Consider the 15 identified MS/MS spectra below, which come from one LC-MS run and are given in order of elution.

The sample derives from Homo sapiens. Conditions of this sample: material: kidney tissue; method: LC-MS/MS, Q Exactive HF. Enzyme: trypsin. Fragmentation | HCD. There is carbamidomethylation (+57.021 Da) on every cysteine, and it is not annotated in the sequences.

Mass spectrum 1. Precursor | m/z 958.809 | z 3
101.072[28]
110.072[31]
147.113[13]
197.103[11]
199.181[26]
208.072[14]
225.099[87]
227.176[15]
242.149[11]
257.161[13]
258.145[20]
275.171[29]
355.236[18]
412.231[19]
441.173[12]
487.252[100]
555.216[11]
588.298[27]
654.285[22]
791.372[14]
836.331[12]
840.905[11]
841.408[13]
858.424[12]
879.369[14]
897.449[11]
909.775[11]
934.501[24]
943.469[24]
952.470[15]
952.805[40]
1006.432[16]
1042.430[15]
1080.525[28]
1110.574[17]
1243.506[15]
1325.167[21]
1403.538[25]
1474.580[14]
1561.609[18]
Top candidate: SHSENVSQHPLHVEVLHSEIMAHQK picked at isotope +1, 0.90
Formula: C123H193N39O39S
Species: Homo sapiens
Stretches of unproven order: S1-H2, S3-E4, S7-H9, P10-E14, S18-A22
Peak identities: 225.099 is b2 | 952.805 is precursor-NH3+++ | 110.072 is immonium H | 275.171 is y2 | 101.072 is immonium Q | 1080.525 is y9 | 588.298 is y10-H2O++ | 934.501 is y16++ | 943.469 is y8 | 654.285 is b6 | 1325.167 is y23++ | 258.145 is y2-NH3 | 412.231 is y3 | 1110.574 is y19++ | 1006.432 is b9 | 952.470 is precursor-H2O+++ | 791.372 is b14++ | 841.408 is b15++ iso1 | 257.161 is y2-H2O | 147.113 is y1 | 441.173 is b4 | 197.103 is a2 | 555.216 is b5 | 897.449 is b16++ | 840.905 is b15++
Another precursor seems to contribute: LLQSACNSYCMTPDQK, charge 2, m/z 958.42; its peaks: 227.176 is b2 | 355.236 is b3 | 487.252 is y4 | 879.369 is y7 | 1042.430 is y8 | 1243.506 is y10 | 1403.538 is y11 | 1474.580 is y12 | 1561.609 is y13

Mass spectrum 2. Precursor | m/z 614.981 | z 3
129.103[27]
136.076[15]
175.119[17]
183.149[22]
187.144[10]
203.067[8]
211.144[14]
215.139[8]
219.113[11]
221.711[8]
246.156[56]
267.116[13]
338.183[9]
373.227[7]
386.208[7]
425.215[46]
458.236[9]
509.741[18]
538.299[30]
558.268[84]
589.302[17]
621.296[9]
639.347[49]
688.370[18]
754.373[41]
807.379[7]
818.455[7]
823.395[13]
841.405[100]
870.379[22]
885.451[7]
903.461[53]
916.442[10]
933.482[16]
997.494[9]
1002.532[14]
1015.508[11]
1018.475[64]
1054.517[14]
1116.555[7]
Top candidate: KMISEVTGGVSDTISYR, 0.99
Formula: C78H131N21O28S
Species: Homo sapiens
Stretches of unproven order: K1-I3, S4-E5
Peak identities: 841.405 is y7 | 903.461 is b9 | 639.347 is y5 | 425.215 is y3 | 754.373 is y6 | 538.299 is y4 | 688.370 is b6 | 589.302 is b5 | 175.119 is y1 | 136.076 is immonium Y | 1054.517 is y10 | 1002.532 is b10 | 823.395 is y7-H2O | 187.144 is int TI-CO | 997.494 is y9 | 338.183 is y2 | 215.139 is int TI | 203.067 is int SD | 885.451 is b9-H2O | 373.227 is b3 | 386.208 is b7-H2O++

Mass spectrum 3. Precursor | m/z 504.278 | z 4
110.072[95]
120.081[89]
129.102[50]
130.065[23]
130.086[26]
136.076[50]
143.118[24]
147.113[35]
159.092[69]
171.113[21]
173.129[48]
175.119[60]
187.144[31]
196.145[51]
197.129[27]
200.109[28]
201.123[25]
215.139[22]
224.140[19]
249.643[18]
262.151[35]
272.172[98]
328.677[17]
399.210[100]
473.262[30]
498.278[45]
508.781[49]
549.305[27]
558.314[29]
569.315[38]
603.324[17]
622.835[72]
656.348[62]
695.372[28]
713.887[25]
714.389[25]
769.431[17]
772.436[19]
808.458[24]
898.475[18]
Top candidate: [Gln->pyro-Glu]-QLTLEQLHAVEISAVHSR, 0.90
Formula: C88H144N26O28
Species: Homo sapiens
Stretches of unproven order: Q1-L7, H8-V10
Peak identities: 399.210 is y3 | 110.072 is immonium H | 656.348 is y6 | 175.119 is y1 | 498.278 is y4 | 569.315 is y5 | 262.151 is y2 | 200.109 is y3++ | 197.129 is a2 | 898.475 is y8 | 249.643 is y4++ | 328.677 is y6++ | 769.431 is y7 | 603.324 is y11++

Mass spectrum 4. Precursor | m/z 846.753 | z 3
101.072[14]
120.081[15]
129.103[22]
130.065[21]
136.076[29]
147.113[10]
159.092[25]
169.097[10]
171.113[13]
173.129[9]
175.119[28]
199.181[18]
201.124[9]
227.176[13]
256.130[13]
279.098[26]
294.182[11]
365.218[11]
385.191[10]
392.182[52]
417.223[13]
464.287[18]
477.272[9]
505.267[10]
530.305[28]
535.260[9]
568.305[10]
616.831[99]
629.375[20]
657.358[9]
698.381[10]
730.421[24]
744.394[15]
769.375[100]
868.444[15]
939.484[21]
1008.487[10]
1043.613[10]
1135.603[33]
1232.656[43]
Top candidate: YDLIQNSESPASPPVAVPHSWSR picked at isotope +1, 0.90
Formula: C113H169N31O36
Species: Homo sapiens
Stretches of unproven order: Y1-D2, Q5-S9, P10-S12, P14-V15, P18-H19, S20-S22
Peak identities: 769.375 is y6 | 616.831 is y11++ | 392.182 is b3 | 1232.656 is y11 | 1135.603 is y10 | 136.076 is immonium Y | 175.119 is y1 | 279.098 is b2 | 159.092 is immonium W | 939.484 is y8 | 199.181 is int LI-CO | 464.287 is int PPVAV | 744.394 is y14++ | 868.444 is y7 | 101.072 is immonium Q | 227.176 is int LI | 171.113 is int VA | 256.130 is int SPA | 294.182 is int PPV | 365.218 is int PPVA | 385.191 is y6++ | 568.305 is y10++ | 169.097 is int PA | 1008.487 is y19-NH3++ | 505.267 is b4 | 477.272 is a4 | 535.260 is y4

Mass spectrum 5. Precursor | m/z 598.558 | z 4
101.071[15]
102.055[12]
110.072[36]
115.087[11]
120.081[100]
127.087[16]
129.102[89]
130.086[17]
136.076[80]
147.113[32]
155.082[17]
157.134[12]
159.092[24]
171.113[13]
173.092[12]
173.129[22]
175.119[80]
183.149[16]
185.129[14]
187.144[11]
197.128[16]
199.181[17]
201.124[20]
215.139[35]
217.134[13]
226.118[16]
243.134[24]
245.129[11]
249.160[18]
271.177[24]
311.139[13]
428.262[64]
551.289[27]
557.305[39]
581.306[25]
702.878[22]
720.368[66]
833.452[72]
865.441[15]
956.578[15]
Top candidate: LEGPLAAAHSPGPCTVLYEGPVR, 0.90
Formula: C106H167N29O32S
Species: Homo sapiens
Stretches of unproven order: L1-E2, G3-G12, P13-V16, G20-V22
Peak identities: 136.076 is immonium Y | 175.119 is y1 | 833.452 is y7 | 720.368 is y6 | 428.262 is y4 | 557.305 is y5 | 110.072 is immonium H | 215.139 is a2 | 551.289 is b12++ | 243.134 is b2 | 173.129 is int TV-CO | 201.124 is int TV | 155.082 is int GP | 127.087 is int GP-CO | 197.128 is int PV | 185.129 is int LA | 102.055 is immonium E | 157.134 is int LA-CO

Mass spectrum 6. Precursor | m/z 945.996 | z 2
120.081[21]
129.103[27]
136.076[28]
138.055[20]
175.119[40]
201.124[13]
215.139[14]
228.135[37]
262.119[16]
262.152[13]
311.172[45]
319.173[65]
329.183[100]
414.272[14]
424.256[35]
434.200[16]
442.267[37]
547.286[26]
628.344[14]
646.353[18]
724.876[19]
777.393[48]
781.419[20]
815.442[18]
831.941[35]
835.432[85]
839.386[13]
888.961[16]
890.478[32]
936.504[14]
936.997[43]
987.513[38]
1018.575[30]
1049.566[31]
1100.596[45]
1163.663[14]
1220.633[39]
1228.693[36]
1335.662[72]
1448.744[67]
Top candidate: LNTIIDSDKIMVLDSGR picked at isotope +1, 0.90
Formula: C80H140N22O28S
Species: Homo sapiens
Stretches of unproven order: S7-D8, S15-G16
Peak identities: 329.183 is b3 | 1335.662 is y12 | 1448.744 is y13 | 319.173 is y3 | 777.393 is y7 | 311.172 is b3-H2O | 936.997 is precursor-NH3++ | 175.119 is y1 | 1220.633 is y11 | 228.135 is b2 | 442.267 is b4 | 831.941 is y15++ | 424.256 is b4-H2O | 890.478 is y8 | 1018.575 is y9 | 547.286 is y5 | 781.419 is y14++ | 724.876 is y13++ | 646.353 is y6 | 434.200 is y4 | 888.961 is y16++ | 414.272 is a4 | 936.504 is precursor-H2O++ | 628.344 is y6-H2O | 215.139 is int TI

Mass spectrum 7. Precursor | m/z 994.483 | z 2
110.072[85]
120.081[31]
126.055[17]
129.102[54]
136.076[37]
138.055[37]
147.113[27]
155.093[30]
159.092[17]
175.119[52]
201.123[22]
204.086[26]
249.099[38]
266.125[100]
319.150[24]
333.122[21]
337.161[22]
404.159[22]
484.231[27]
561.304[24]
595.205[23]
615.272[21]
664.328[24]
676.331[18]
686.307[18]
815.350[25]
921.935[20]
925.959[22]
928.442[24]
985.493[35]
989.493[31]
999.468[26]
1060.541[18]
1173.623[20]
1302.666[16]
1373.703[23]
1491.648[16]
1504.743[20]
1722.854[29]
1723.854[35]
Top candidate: HQAFMAELAANKDWLDK, 0.90
Formula: C89H134N24O26S
Species: Homo sapiens
Stretches of unproven order: A10-K12, W14-D16
Peak identities: 266.125 is b2 | 110.072 is immonium H | 129.102 is y1-H2O | 249.099 is b2-NH3 | 985.493 is precursor-H2O++ | 1723.854 is y15 iso1 | 989.493 is y8 | 120.081 is immonium F | 1722.854 is y15 | 484.231 is b4 | 147.113 is y1 | 999.468 is b9 | 815.350 is b7 | 928.442 is b8 | 319.150 is b3-H2O | 561.304 is y4 | 1373.703 is y12 | 337.161 is b3 | 925.959 is y16++ | 615.272 is b5 | 1504.743 is y13 | 1173.623 is y10 | 686.307 is b6 | 676.331 is y5 | 1060.541 is y9 | 159.092 is immonium W | 1302.666 is y11

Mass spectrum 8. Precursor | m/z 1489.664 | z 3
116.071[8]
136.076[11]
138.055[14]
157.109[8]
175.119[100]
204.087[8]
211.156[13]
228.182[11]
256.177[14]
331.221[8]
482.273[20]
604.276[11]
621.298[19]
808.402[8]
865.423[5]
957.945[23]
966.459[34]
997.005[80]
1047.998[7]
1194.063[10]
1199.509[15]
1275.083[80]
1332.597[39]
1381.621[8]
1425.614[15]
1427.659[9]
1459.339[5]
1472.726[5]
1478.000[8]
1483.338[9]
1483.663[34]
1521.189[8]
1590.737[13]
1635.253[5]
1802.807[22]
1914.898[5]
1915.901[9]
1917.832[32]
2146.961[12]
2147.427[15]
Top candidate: RVPEYYGPYSSQYPDDYQYYPPGVRPESICSMPAYDR picked at isotope +1, 0.90
Formula: C202H281N49O63S2
Species: Homo sapiens
Stretches of unproven order: R1-V2, P3-E4, P8-Q12, P14-D15, Y17-Y19, P21-R25, P26-E27, S28-M32, P33-D36
Peak identities: 175.119 is y1 | 1275.083 is y21++ | 1332.597 is y22++ | 966.459 is y17++ | 1483.663 is precursor-NH3+++ | 1917.832 is b16 | 957.945 is y17-NH3++ | 1802.807 is b15 | 482.273 is b4 | 621.298 is y5 | 1425.614 is y12 | 1199.509 is y10 | 256.177 is b2 | 1590.737 is b13 | 136.076 is immonium Y | 228.182 is a2 | 604.276 is y5-NH3 | 1483.338 is precursor-H2O+++ | 1427.659 is b12 | 1915.901 is y17-NH3 iso1 | 157.109 is y1-H2O | 1521.189 is b25++ | 808.402 is b6 | 1047.998 is y18++ | 865.423 is b7 | 1914.898 is y17-NH3

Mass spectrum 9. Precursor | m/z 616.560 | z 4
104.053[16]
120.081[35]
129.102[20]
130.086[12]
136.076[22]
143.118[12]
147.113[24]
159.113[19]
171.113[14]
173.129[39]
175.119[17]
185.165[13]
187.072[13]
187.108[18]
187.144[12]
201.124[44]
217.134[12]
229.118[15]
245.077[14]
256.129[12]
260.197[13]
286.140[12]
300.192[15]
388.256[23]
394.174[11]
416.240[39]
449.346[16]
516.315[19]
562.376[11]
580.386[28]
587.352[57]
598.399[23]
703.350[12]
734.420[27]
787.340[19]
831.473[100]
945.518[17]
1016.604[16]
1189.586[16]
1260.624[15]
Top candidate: VSNGAGTMSVSLVADENPFAQGALK, 0.90
Formula: C105H171N29O37S
Species: Homo sapiens
Stretches of unproven order: V1-S2, N3-V13, D15-E16, G22-A23
Peak identities: 831.473 is y8 | 587.352 is y6 | 201.124 is int SL | 416.240 is y8++ | 173.129 is int SL-CO | 120.081 is immonium F | 734.420 is y7 | 147.113 is y1 | 388.256 is y4 | 129.102 is y1-H2O | 516.315 is y5 | 159.113 is a2 | 787.340 is b9-H2O | 187.108 is b2 | 945.518 is y9 | 104.053 is immonium M | 1189.586 is y11 | 1260.624 is y12 | 300.192 is int VSL | 245.077 is int DE | 171.113 is int VA | 260.197 is y2 | 187.072 is int AD | 130.086 is y1-NH3 | 286.140 is int VAD | 143.118 is int VA-CO

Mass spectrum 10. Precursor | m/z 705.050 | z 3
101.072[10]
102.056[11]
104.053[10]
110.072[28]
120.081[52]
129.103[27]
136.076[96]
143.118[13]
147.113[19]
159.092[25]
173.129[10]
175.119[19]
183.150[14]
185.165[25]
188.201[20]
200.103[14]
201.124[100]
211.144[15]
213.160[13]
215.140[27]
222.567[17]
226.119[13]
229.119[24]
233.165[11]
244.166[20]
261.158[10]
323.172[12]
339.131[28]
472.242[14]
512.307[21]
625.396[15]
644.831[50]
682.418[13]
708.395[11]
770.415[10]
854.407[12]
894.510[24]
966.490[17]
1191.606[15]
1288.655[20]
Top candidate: AQPTTLVLPPQYVDDVISR picked at isotope +1, 0.90
Formula: C95H154N24O30
Species: Homo sapiens
Stretches of unproven order: A1-Q2, P3-L8, P10-Q11, Y12-S18
Peak identities: 136.076 is immonium Y | 644.831 is y11++ | 512.307 is int PTTLV | 1288.655 is y11 | 175.119 is y1 | 966.490 is y8 | 1191.606 is y10 | 625.396 is int PTTLVL | 200.103 is b2 | 323.172 is int PPQ | 101.072 is immonium Q

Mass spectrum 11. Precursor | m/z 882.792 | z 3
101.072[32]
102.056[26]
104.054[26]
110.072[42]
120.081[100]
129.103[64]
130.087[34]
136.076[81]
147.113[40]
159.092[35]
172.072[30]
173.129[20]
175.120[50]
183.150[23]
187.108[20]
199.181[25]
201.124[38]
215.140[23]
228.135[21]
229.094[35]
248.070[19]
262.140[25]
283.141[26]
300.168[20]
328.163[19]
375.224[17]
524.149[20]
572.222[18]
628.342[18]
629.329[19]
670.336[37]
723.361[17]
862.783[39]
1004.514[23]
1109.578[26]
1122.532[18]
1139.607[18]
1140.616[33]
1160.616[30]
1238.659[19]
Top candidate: [Carbamyl]-QGVTPLHLASQEGHTDMVTLLLDK, 0.90
Formula: C114H188N32O38S
Species: Homo sapiens
Stretches of unproven order: P5-L6, H7-L21
Peak identities: 129.103 is y1-H2O | 110.072 is immonium H | 147.113 is y1 | 229.094 is b2 | 130.087 is y1-NH3 | 101.072 is immonium Q | 172.072 is b1 | 1109.578 is y20++ | 102.056 is immonium E | 104.054 is immonium M | 262.140 is y2 | 1004.514 is y18++ | 300.168 is a3 | 328.163 is b3 | 375.224 is y3

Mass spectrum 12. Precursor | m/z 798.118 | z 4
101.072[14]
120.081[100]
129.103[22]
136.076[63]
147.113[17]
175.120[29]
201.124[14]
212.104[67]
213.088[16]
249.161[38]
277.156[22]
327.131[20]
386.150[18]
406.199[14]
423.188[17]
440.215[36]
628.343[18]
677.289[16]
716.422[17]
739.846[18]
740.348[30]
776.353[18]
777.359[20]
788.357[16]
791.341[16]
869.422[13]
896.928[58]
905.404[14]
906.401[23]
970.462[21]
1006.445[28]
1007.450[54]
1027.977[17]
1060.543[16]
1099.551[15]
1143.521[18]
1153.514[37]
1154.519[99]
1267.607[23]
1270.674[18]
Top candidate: YIEPCQLTEDFGGSLTYDHMDWLNKR picked at isotope +1, 0.90
Formula: C141H206N36O45S2
Species: Homo sapiens
Stretches of unproven order: Y1-I2, P4-Q6, L7-E9, G12-L15, T16-D18, H19-D21, W22-K25
Peak identities: 120.081 is immonium F | 136.076 is immonium Y | 896.928 is y15++ | 249.161 is a2 | 740.348 is y11++ iso1 | 175.120 is y1 | 277.156 is b2 | 970.462 is y16++ | 739.846 is y11++ | 386.150 is int PCQ | 716.422 is y5 | 1027.977 is y17++ | 791.341 is b6 | 1099.551 is y8 | 101.072 is immonium Q | 406.199 is b3

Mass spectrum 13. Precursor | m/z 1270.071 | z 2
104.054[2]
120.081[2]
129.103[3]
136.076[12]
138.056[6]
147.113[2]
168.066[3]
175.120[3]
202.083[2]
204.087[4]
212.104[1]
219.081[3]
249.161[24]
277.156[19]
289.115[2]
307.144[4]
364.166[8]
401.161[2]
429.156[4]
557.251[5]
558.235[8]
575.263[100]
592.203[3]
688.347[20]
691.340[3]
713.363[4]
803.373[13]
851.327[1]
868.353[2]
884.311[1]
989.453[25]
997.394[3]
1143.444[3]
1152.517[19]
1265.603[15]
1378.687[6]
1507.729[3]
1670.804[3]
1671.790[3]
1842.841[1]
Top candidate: YIMSNSGDYEILYWDIPNGCK picked at isotope +1, 0.90
Formula: C114H164N26O36S2
Species: Homo sapiens
Stretches of unproven order: Y1-I2, M3-S6, G7-D8, P17-N18
Peak identities: 575.263 is y5 | 989.453 is y8 | 249.161 is a2 | 688.347 is y6 | 277.156 is b2 | 1152.517 is y9 | 1265.603 is y10 | 803.373 is y7 | 136.076 is immonium Y | 558.235 is y5-NH3 | 364.166 is y3 | 1378.687 is y11 | 429.156 is int PNGC | 307.144 is y2 | 1507.729 is y12 | 219.081 is int MS | 129.103 is y1-H2O | 1670.804 is y13 | 202.083 is int SN | 289.115 is int SNS | 868.353 is b8 | 104.054 is immonium M | 147.113 is y1 | 212.104 is int PN | 1842.841 is y15 | 851.327 is b8-NH3

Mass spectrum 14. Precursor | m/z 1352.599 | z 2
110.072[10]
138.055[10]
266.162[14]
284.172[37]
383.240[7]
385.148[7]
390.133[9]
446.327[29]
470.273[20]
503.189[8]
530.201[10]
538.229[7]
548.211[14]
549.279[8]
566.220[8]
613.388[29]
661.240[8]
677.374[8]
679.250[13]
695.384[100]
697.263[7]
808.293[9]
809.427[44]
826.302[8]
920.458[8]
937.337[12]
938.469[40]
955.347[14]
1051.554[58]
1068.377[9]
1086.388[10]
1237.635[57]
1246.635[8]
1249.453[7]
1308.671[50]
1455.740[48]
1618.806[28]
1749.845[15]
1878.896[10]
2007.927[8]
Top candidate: GGGGSSYMEEMYFAWLENPQSVHK, 0.99
Formula: C120H170N30O38S2
Species: Homo sapiens
Stretches of unproven order: G1-Y7, P19-Q20, H23-K24
Peak identities: 695.384 is y6 | 1051.554 is y9 | 1237.635 is y10 | 1308.671 is y11 | 1455.740 is y12 | 809.427 is y7 | 938.469 is y8 | 284.172 is y2 | 1618.806 is y13 | 470.273 is y4 | 1749.845 is y14 | 266.162 is y2-H2O | 955.347 is b10 | 548.211 is b7-H2O | 679.250 is b8-H2O | 937.337 is b10-H2O | 1086.388 is b11 | 110.072 is immonium H | 1878.896 is y15 | 808.293 is b9-H2O | 390.133 is int MEE | 1068.377 is b11-H2O | 549.279 is int PQSVH | 2007.927 is y16 | 677.374 is y6-H2O | 826.302 is b9 | 566.220 is b7 | 920.458 is y8-H2O | 697.263 is b8 | 538.229 is a7 | 1249.453 is b12 | 383.240 is y3 | 385.148 is b6-H2O

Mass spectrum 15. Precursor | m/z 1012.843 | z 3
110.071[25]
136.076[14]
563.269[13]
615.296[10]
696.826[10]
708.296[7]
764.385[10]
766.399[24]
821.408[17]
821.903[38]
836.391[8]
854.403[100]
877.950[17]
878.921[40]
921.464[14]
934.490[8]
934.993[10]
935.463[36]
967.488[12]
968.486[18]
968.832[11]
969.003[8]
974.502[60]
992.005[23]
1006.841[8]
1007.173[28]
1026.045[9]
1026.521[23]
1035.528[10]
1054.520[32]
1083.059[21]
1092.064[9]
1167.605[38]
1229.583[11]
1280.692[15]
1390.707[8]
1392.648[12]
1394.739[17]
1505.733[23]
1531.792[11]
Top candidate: DPLREEEVFNYIHNILSIPGHSAEEK, 0.90
Formula: C135H206N36O44
Species: Homo sapiens
Stretches of unproven order: P2-N10, P19-H21, S22-K26
Peak identities: 854.403 is y8 | 974.502 is y25+++ | 878.921 is b14++ | 1167.605 is y11 | 821.903 is b13++ | 935.463 is b15++ | 1054.520 is y10 | 1007.173 is precursor-NH3+++ | 110.071 is immonium H | 766.399 is y14++ | 992.005 is b16++ | 1026.521 is b17-H2O++ | 1505.733 is b12 | 1083.059 is b18-H2O++ | 1394.739 is y13 | 1280.692 is y12 | 136.076 is immonium Y | 563.269 is y5 | 967.488 is y9 | 1392.648 is b11 | 1229.583 is b10 | 1531.792 is y14 | 1035.528 is b17++ | 696.826 is b11++ | 615.296 is b10++ | 1092.064 is b18++ | 1006.841 is precursor-H2O+++ | 836.391 is y8-H2O